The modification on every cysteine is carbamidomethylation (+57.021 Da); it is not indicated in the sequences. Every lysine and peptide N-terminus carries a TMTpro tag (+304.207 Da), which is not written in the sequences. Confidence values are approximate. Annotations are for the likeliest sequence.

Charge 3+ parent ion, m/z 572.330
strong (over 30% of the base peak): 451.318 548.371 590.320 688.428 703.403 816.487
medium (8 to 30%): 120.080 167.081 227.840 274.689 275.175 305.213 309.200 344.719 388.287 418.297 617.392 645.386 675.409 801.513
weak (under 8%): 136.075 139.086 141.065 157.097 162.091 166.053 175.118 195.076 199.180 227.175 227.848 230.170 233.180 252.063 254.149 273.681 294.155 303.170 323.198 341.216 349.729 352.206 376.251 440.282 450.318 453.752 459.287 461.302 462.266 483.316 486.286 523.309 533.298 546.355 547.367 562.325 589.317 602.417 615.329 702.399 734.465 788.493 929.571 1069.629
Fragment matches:
ion	m/z
internal LI-CO	199.180
internal LI	227.175
y2 2+	274.689
cleaved tag	305.213
y3-H3PO4 2+	309.200
internal GGLI	341.216
y4-H3PO4 2+	344.719
y1	451.318
b4	533.298
y2	548.371
a5	562.325
b5	590.320
y3-H3PO4	617.392
a6	675.409
y4-H3PO4	688.428
b6	703.403
a7	788.493
y5-H3PO4	801.513
b7	816.487
b8	929.571
b10-H3PO4	1069.629
Assignment: GGGGGLILAS(+79.97)PK
ID confidence: very strong
Backbone bonds with an ion: 7 of 11
Species: Homo sapiens
Termini: one end was not made by the enzyme

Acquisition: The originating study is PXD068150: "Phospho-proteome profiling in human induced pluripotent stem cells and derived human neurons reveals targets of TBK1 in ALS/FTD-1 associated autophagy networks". This sample is of Homo sapiens origin. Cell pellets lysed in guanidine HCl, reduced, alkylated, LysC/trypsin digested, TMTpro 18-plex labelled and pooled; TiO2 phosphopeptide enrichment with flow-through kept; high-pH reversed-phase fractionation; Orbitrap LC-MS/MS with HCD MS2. The proteins were cleaved with trypsin. Fragmentation mode: HCD.